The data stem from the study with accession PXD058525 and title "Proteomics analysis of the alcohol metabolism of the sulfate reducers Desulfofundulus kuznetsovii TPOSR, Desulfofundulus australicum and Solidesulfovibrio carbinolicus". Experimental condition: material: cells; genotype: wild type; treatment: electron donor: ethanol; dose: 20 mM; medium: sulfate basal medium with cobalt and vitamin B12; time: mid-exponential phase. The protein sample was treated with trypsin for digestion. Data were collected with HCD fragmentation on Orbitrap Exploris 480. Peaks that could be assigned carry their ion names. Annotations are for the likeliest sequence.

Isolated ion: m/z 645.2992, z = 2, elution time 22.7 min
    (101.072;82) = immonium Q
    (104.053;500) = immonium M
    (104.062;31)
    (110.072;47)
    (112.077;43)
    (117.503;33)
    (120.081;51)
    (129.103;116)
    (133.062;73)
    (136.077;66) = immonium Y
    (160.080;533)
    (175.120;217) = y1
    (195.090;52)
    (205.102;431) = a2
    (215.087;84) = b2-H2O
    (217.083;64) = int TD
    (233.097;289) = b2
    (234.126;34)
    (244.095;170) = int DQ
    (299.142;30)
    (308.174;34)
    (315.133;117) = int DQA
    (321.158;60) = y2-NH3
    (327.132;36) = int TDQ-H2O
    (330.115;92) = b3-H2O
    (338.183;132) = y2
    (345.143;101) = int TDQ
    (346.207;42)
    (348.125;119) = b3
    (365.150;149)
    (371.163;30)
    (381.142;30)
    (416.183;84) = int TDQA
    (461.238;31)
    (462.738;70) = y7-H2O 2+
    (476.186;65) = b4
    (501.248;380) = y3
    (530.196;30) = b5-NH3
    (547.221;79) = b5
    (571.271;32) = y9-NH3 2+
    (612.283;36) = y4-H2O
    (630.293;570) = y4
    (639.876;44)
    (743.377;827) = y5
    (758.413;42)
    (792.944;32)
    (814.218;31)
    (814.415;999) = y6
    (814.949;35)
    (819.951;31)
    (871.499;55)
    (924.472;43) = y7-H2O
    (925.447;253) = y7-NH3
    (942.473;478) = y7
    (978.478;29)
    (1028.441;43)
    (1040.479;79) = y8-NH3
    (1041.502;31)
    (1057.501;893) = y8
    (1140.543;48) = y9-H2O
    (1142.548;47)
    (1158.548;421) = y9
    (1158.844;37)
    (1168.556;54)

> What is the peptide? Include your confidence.
MTDQALEYYR
Confidence: 0.99
Next best: none close

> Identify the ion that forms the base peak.
Identity of m/z 814.415: y6 - the last 6 residues (ALEYYR), charge 1+.